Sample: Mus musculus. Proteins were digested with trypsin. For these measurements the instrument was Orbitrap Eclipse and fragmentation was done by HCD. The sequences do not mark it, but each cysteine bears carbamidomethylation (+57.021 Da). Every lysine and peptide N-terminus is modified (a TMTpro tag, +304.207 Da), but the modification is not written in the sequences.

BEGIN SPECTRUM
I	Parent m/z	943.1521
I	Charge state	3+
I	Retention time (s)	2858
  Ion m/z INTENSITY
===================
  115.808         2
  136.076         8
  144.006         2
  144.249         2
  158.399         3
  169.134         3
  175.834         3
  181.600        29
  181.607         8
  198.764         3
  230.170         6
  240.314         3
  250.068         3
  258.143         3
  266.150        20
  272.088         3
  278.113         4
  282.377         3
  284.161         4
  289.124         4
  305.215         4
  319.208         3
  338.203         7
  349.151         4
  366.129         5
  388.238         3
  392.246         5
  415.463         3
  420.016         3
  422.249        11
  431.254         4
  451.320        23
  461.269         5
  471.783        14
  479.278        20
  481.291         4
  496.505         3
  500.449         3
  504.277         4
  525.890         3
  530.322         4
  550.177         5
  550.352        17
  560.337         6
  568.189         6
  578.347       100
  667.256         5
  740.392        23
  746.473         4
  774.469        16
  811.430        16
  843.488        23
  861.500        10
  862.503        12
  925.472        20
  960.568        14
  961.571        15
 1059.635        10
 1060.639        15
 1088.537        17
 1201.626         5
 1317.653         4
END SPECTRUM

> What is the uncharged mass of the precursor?
Computed: 2826.434 Da. Method: (m/z − 1.00728) × 3.

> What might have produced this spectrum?
SSVPVSVVSDSYDIYNACEK
Conf.: 99%

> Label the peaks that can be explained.
b3 (578.347), y1 (451.320), b6-H2O (843.488), y3 (740.392), y5 (925.472), int(SVP-H2O) (266.150), b2 (479.278), y6 (1088.537), a3 (550.352), y4 (811.430), b5 (774.469), b7 M+1 (961.571), b7 (960.568), b8 (1059.635), b6 (861.500), Y immonium (136.076), b3-H2O (560.337), int(DSY) (366.129), y7 (1201.626), b2-H2O (461.269), b1 (392.246), int(SVP) (284.161), int(YN) (278.113), a5 (746.473), whole tag (305.215), int(YNA) (349.151)

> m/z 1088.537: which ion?
The peak at m/z 1088.537 is the ion y6, which here means the last 6 residues (YNACEK), charge 1+.